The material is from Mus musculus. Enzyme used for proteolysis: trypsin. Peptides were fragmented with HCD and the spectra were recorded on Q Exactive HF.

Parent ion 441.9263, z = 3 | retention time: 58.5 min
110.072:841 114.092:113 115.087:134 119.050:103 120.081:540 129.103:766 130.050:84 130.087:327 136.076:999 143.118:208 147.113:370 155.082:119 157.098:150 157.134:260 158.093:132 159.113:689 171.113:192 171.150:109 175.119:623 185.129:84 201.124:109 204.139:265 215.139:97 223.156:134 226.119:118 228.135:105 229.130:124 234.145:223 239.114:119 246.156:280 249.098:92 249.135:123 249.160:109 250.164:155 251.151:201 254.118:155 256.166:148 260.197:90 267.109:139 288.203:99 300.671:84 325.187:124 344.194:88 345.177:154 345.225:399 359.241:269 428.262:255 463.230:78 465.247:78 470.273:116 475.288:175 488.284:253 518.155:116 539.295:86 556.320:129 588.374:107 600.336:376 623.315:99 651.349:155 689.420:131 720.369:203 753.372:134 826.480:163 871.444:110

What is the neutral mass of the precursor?
(m/z − 1.00728) × 3 = 1322.757 Da.

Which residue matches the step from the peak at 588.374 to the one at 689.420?
The interval measures 101.046 and matches threonine (T), residue mass 101.048.

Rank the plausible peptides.
IGVVEHTLLQSK
Posterior probability: 0.99

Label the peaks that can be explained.
H immonium (110.07) | y1-H2O (129.10) | y1-NH3 (130.09) | a2 (143.12) | y1 (147.11) | b2 (171.11) | y2 (234.15) | int. GVV (256.17) | y3-H2O (344.19) | y3-NH3 (345.18) | int. VVEH (465.25) | y4 (475.29) | y5 (588.37) | y6 (689.42) | y7 (826.48)

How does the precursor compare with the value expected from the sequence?
m/z calculated: 441.9259. Resulting error: +1.0 ppm.

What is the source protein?
Intraflagellar transport protein 57 homolog (Ift57, Q8BXG3), residues 394 to 405.

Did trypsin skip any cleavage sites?
Missed cleavages: none.